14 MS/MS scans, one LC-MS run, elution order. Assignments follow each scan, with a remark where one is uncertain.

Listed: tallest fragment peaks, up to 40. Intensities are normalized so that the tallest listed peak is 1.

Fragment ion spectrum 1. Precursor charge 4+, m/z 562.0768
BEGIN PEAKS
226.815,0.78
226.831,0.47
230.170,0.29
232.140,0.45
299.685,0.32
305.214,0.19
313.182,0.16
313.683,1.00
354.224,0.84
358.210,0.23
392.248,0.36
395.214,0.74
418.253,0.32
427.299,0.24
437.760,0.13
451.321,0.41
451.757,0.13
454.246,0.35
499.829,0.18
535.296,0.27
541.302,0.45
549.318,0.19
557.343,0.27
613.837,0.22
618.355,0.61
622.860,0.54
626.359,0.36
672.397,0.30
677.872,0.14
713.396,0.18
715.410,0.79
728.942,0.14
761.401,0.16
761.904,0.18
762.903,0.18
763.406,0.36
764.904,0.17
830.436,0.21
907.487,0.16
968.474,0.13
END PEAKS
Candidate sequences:
* [TMTpro]-SPHYIVMN[Deamidated]DK[TMTpro]K[TMTpro]	high
Backbone bonds with an ion: 8 of 10 | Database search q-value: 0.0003 | Precursor neutral mass: 2244.278 Da
Peak identities:
  451.321 y1
  499.829 y3++
  557.343 y4++
  622.860 y5++
  672.397 y6++
  728.942 y7++
  392.248 b1
  626.359 b3
  313.683 b3++
  395.214 b4++
  451.757 b5++
  305.214 whole tag

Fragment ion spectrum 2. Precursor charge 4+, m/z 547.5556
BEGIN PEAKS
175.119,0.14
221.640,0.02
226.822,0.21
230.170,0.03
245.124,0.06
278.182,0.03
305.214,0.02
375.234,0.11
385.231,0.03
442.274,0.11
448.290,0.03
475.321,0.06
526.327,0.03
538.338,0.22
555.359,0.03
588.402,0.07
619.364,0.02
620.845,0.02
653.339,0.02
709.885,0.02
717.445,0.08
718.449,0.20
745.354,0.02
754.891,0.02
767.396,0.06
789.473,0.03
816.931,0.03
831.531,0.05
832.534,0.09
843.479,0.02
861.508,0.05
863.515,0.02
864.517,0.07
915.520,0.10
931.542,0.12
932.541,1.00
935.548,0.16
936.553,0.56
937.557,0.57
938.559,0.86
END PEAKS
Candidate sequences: not identified
Precursor neutral mass: 2186.193 Da

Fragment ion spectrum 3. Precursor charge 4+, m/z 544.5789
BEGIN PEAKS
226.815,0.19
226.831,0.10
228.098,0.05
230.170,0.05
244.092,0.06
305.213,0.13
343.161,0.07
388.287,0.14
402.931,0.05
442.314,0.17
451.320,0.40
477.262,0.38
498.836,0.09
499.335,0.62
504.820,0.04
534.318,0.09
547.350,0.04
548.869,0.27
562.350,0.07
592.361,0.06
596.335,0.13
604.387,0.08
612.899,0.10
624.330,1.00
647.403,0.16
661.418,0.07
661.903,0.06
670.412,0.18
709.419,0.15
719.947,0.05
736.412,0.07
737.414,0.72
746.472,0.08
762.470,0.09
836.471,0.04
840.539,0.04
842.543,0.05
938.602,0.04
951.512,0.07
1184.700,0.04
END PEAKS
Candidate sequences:
* [TMTpro]-GDFIVN[Deamidated]QVNK[TMTpro]K[TMTpro]	high
Backbone bonds with an ion: 9 of 10 | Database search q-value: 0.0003 | From protein: Elongation factor G 2 (fusA2, Q6MP77) | Protein's organism: Bdellovibrio bacteriovorus | Precursor neutral mass: 2174.286 Da
Peak identities:
  451.320 y1
  442.314 y2++
  499.335 y3++
  548.869 y4++
  612.899 y5++
  670.412 y6++
  719.947 y7++
  477.262 b2
  624.330 b3
  737.414 b4
  951.512 b6
  604.387 y5-NH3++
  661.903 y6-NH3++
  596.335 a3
  709.419 a4
  244.092 internal-N[Deamidated]Q
  343.161 internal-VN[Deamidated]Q
  547.350 internal-NK[TMTpro]
  305.213 whole tag

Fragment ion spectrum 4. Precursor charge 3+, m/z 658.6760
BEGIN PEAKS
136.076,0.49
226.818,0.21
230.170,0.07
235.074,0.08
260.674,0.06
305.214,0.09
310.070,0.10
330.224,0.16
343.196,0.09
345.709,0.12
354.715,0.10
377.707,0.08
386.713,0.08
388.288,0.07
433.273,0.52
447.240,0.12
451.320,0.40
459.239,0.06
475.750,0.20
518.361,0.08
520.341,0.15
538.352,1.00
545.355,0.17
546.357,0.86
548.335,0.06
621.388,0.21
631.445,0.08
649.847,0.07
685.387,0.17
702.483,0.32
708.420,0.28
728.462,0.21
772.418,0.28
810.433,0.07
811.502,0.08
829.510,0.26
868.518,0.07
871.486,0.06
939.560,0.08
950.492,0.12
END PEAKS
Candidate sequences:
* [TMTpro]-QLIC[Trioxidation]TGAYSM[Oxidation]SK[TMTpro]	fairly high
Backbone bonds with an ion: 7 of 11 | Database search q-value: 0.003 | From protein: ABC-type Dipeptide transport protein, periplasmic (dppA, Q6MQU9) | Protein's organism: Bdellovibrio bacteriovorus | Precursor neutral mass: 1973.006 Da
Peak identities:
  451.320 y1
  538.352 y2
  685.387 y3
  343.196 y3++
  772.418 y4
  386.713 y4++
  433.273 b1
  546.357 b2
  810.433 b4
  520.341 y2-H2O
  260.674 y2-H2O++
  621.388 y3-CH4SO
  708.420 y4-CH4SO
  354.715 y4-CH4SO++
  377.707 y4-H2O++
  871.486 y5-CH4SO
  459.239 y5-H2O++
  950.492 b6-H2O
  518.361 a2
  631.445 a3
  235.074 internal-SM[Oxidation]
  310.070 internal-C[Trioxidation]TG
  136.076 immonium Y
  305.214 whole tag

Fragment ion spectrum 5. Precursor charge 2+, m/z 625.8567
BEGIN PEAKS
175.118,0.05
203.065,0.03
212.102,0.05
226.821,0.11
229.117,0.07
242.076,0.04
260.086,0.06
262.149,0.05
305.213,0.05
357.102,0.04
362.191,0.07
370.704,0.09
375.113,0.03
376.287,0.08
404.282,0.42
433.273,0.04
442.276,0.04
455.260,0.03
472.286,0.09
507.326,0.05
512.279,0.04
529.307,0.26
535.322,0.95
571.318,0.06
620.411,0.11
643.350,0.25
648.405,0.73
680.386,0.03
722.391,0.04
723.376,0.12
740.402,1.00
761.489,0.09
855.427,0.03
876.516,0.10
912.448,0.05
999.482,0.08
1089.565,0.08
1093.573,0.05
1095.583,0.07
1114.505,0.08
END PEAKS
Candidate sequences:
* [TMTpro]-LFN[Deamidated]ELGPR	very low
Precursor neutral mass: 1249.699 Da
Peak identities:
  175.118 y1
  442.276 y4
  571.318 y5
  680.386 b3
  305.213 whole tag

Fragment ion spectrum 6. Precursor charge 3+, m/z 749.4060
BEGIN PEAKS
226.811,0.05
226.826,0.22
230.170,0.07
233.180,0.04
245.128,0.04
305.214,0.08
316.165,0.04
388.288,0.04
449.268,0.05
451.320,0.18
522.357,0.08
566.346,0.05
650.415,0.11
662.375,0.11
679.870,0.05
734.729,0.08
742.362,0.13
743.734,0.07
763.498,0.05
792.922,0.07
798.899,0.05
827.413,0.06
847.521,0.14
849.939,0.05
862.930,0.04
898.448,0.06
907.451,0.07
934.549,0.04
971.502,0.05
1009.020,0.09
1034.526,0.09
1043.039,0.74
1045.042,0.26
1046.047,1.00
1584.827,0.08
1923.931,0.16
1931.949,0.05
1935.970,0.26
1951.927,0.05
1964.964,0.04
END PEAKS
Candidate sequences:
* [TMTpro]-GSVNPEC[Carbamidomethyl]TLAQLGAAK[TMTpro] + a sodium ion in place of a proton (+21.982 Da) (site open)	low
Precursor neutral mass: 2245.196 Da
Peak identities:
  451.320 y1
  522.357 y2
  650.415 y4
  763.498 y5
  1584.827 y12
  792.922 y12++
  849.939 y13++
  449.268 b2
  662.375 b4
  743.734 p-NH3+++
  305.214 whole tag

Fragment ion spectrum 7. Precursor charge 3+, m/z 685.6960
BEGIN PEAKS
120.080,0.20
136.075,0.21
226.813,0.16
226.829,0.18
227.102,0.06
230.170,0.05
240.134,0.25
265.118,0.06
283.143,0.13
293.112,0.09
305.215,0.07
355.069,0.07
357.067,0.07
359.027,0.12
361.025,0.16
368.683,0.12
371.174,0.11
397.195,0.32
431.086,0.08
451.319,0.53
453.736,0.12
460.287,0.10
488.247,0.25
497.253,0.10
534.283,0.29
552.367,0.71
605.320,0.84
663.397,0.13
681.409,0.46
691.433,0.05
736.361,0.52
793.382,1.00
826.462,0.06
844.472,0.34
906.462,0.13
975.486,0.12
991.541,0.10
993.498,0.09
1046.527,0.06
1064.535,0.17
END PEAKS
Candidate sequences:
* [TMTpro]-GGN[Deamidated]AMGLSAFYETK[TMTpro]	fairly high
Backbone bonds with an ion: 11 of 13 | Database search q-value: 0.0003 | From protein: Uncharacterized protein (Bd0674, Q6MQ13) | Protein's organism: Bdellovibrio bacteriovorus | Precursor neutral mass: 2054.066 Da
Peak identities:
  451.319 y1
  552.367 y2
  681.409 y3
  844.472 y4
  991.541 y5
  534.283 b3
  605.320 b4
  736.361 b5
  793.382 b6
  906.462 b7
  993.498 b8
  1064.535 b9
  663.397 y3-H2O
  826.462 y4-H2O
  975.486 b8-H2O
  1046.527 b9-H2O
  265.118 internal-YE-CO
  293.112 internal-YE
  120.080 immonium F
  136.075 immonium Y
  305.215 whole tag

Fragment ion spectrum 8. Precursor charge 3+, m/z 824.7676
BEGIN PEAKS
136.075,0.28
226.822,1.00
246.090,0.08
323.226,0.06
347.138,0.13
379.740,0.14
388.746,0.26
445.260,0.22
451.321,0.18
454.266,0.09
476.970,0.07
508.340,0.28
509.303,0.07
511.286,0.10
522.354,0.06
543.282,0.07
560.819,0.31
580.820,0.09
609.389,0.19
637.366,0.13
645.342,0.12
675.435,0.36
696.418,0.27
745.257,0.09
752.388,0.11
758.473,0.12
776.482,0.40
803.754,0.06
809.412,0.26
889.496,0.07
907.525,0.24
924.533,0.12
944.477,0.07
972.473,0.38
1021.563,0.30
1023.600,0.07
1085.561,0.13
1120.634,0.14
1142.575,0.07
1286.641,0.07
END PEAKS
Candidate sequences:
* [TMTpro]-GFQN[Deamidated]GYLGSGYVDLSTGK[TMTpro]	high
Backbone bonds with an ion: 14 of 17 | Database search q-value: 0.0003 | From protein: Uncharacterized protein (Bd3440, Q6MHU6) | Protein's organism: Bdellovibrio bacteriovorus | Precursor neutral mass: 2471.281 Da
Peak identities:
  451.321 y1
  508.340 y2
  609.389 y3
  696.418 y4
  924.533 y6
  1023.600 y7
  509.303 b2
  637.366 b3
  752.388 b4
  809.412 b5
  972.473 b6
  1085.561 b7
  1142.575 b8
  1286.641 b10
  944.477 a6
  136.075 immonium Y

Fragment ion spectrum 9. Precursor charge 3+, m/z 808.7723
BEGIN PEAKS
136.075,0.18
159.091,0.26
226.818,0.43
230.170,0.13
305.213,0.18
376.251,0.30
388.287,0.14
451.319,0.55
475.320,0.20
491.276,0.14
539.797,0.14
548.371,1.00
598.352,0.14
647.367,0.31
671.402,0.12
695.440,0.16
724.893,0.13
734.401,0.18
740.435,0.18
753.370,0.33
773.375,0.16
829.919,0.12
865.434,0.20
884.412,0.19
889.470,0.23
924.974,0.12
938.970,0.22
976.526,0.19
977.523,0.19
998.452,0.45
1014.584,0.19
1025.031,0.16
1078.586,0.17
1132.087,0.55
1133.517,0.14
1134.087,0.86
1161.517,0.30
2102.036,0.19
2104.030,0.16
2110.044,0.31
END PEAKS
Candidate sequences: unidentified
Precursor neutral mass: 2423.295 Da

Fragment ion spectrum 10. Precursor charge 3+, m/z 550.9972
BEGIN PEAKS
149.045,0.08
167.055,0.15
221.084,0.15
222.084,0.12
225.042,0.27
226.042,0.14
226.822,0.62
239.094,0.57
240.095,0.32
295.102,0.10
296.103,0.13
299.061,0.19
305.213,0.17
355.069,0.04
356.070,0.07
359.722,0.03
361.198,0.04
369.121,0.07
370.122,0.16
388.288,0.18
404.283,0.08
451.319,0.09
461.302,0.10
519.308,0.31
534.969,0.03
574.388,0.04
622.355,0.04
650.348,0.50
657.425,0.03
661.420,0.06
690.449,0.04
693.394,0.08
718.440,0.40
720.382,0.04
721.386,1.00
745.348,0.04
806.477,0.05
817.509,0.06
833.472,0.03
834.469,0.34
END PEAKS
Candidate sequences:
* [TMTpro]-VDMALVGD[Dehydrated]IK[TMTpro]	fairly high
Backbone bonds with an ion: 8 of 9 | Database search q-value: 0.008 | Precursor neutral mass: 1649.970 Da
Peak identities:
  451.319 y1
  661.420 y3
  718.440 y4
  359.722 y4++
  817.509 y5
  404.283 b1
  519.308 b2
  650.348 b3
  721.386 b4
  834.469 b5
  622.355 a3
  693.394 a4
  806.477 a5
  305.213 whole tag

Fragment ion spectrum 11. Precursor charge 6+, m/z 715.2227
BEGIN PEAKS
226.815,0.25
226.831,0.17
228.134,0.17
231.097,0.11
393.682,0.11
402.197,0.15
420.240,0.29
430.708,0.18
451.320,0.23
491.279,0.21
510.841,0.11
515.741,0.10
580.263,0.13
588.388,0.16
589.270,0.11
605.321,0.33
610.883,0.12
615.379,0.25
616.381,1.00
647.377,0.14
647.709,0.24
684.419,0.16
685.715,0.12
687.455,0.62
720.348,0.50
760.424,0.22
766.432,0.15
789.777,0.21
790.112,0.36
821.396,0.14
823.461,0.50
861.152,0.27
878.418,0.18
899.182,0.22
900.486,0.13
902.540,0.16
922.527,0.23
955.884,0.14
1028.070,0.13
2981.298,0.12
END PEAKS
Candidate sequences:
* [TMTpro]-DANDTGSTEVQVALLTAQIN[Deamidated]HLQGHFAEHK[TMTpro]K[TMTpro]	medium
* [TMTpro]-DANDTGSTEVQVALLTAQINHLQ[Deamidated]GHFAEHK[TMTpro]K[TMTpro]	very low
Positional isomers that this scan does not fully resolve.
Precursor neutral mass: 4285.293 Da
Peak identities for the first candidate:
  451.320 y1
  510.841 y3++
  610.883 y5++
  684.419 y6++
  647.377 y11+++
  1028.070 y12++
  685.715 y12+++
  789.777 y15+++
  823.461 y16+++
  861.152 y17+++
  922.527 y19+++
  420.240 b1
  491.279 b2
  605.321 b3
  720.348 b4
  821.396 b5
  878.418 b6
  228.134 internal-VQ
  231.097 internal-TE
  647.709 y11+++ iso1
  790.112 y15+++ iso1

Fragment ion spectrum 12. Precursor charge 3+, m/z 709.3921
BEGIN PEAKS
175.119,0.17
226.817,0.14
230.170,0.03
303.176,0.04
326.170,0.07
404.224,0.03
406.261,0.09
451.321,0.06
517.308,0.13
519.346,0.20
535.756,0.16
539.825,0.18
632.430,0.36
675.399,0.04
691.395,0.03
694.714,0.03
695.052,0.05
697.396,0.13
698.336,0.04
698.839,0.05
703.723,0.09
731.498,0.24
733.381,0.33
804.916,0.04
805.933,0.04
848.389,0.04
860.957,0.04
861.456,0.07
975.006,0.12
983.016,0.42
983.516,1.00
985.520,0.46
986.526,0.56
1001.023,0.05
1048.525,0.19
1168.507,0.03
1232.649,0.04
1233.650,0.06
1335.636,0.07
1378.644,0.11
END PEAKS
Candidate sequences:
* [TMTpro]-TILVPIDISDSELTQR, carrying a sodium ion in place of a proton (+21.982 Da) at an undetermined site	fairly high
Precursor neutral mass: 2125.154 Da
Peak identities:
  175.119 y1
  303.176 y2
  404.224 y3
  517.308 y4
  733.381 y6
  1048.525 y9
  698.336 y12++
  860.957 y15++
  406.261 b1
  519.346 b2
  632.430 b3
  731.498 b4
  1168.507 y10-NH3
  1378.644 y12-NH3
  703.723 p-NH3+++
  698.839 y12++ iso1
  861.456 y15++ iso1

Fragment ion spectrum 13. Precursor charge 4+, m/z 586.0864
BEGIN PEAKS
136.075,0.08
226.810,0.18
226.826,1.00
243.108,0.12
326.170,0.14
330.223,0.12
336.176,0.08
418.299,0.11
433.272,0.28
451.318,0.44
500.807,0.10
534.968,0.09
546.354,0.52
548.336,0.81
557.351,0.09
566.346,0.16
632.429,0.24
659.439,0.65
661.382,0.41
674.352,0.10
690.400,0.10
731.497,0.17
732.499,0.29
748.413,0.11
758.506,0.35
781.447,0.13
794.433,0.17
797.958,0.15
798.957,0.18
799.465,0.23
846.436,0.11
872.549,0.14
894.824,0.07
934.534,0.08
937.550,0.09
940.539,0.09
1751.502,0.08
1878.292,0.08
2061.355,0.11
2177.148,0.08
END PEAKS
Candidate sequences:
* [TMTpro]-QLLVNQLGEDM[Oxidation]VLDK[TMTpro] selected as M+2	high
Backbone bonds with an ion: 7 of 14 | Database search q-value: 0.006 | From protein: Penicillin-binding protein 1A (mrcA, Q6MRC8) | Protein's organism: Bdellovibrio bacteriovorus | Precursor neutral mass: 2340.316 Da (M+2 peak)
Peak identities:
  451.318 y1
  566.346 y2
  433.272 b1
  546.354 b2
  659.439 b3
  758.506 b4
  872.549 b5
  548.336 y2-H2O

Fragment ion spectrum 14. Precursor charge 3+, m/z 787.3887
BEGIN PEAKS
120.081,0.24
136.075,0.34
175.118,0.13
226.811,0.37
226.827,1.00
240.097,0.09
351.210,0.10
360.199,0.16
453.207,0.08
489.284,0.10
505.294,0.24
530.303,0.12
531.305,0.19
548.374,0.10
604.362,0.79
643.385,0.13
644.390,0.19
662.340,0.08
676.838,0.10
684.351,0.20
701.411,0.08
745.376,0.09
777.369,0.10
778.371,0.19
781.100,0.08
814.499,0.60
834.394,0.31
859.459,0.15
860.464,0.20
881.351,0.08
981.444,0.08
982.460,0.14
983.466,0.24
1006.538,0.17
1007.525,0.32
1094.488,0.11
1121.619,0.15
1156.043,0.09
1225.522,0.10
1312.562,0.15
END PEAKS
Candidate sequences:
* [TMTpro]-AEVPLYASMLT[Dehydrated]QAMDYDR	medium
* [TMTpro]-AEVPLYASMLTQAMD[Dehydrated]YDR	very low
Positional isomers that this scan does not fully resolve.
Precursor neutral mass: 2359.144 Da
Peak identities for the first candidate:
  175.118 y1
  453.207 y3
  1094.488 y9
  1225.522 y10
  1312.562 y11
  505.294 b2
  604.362 b3
  701.411 b4
  814.499 b5
  881.351 y7-NH3
  136.075 immonium Y

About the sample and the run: Enzyme used for proteolysis: trypsin. Instrument = Orbitrap Fusion Lumos.